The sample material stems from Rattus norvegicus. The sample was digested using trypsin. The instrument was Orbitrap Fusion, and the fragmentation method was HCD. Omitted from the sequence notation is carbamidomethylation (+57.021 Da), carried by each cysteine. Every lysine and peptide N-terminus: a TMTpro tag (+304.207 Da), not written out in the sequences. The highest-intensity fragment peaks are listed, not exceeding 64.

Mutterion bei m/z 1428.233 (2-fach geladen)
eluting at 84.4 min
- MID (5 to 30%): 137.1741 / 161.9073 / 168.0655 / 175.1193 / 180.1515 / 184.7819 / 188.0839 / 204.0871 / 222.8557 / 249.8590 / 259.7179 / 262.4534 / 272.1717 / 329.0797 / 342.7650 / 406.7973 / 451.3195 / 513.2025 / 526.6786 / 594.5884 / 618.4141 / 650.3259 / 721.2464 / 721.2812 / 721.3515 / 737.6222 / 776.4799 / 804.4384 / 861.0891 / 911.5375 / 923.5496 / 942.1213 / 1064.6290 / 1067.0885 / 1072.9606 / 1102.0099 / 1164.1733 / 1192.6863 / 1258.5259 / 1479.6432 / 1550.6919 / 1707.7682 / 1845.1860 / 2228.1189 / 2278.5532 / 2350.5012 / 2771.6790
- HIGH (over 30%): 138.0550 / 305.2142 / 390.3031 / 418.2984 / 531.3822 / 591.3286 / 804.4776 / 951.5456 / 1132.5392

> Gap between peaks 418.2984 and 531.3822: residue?
The interval measures 113.0838 and matches leucine or isoleucine (L/I), residue mass 113.0841.

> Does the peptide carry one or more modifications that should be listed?
No.

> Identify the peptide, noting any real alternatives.
LISGEFIGALAMSEPNAGSDVVSMR (prob. 99%)

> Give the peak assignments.
y1	175.1193
whole tag	305.2142
a1	390.3031
b1	418.2984
b2	531.3822
y5	591.3286
b3	618.4141
a5	776.4799
b5	804.4776
a6	923.5496
b6	951.5456
b7	1064.6290
y11	1132.5392
b9	1192.6863
y14	1479.6432
y15	1550.6919

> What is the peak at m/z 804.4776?
At m/z 804.4776: b5, corresponding to the first 5 residues (LISGE), charge 1+.

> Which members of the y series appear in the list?
y1, y5, y11, y14 and y15.

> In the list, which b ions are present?
b1, b2, b3, b5, b6, b7 and b9.